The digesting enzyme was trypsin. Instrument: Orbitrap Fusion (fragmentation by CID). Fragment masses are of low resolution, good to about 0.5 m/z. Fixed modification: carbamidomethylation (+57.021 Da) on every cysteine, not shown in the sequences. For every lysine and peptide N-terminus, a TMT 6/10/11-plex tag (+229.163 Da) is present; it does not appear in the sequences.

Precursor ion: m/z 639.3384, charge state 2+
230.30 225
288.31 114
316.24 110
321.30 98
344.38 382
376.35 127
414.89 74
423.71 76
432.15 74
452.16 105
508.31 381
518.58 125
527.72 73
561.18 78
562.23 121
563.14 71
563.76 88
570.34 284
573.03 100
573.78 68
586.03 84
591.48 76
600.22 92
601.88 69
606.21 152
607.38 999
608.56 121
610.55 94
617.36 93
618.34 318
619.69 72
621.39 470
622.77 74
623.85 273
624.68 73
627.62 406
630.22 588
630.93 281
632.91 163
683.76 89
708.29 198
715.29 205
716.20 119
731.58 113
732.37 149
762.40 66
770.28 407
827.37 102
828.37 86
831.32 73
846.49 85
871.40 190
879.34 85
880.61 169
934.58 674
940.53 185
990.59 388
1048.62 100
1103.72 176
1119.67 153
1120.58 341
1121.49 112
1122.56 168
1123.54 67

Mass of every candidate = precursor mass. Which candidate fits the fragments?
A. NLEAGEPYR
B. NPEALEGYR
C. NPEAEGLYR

Answer: C (NPEAEGLYR). Matched b and y ions: 6 for A, 6 for B and 9 for C.

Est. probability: 0.95
Peaks accounted for:
316.24 → a1
344.38 → b1
508.31 → y4
570.34 → b3
630.22 → precursor-H2O^2
708.29 → y6
770.28 → b5
827.37 → b6
934.58 → y8
940.53 → b7
1103.72 → b8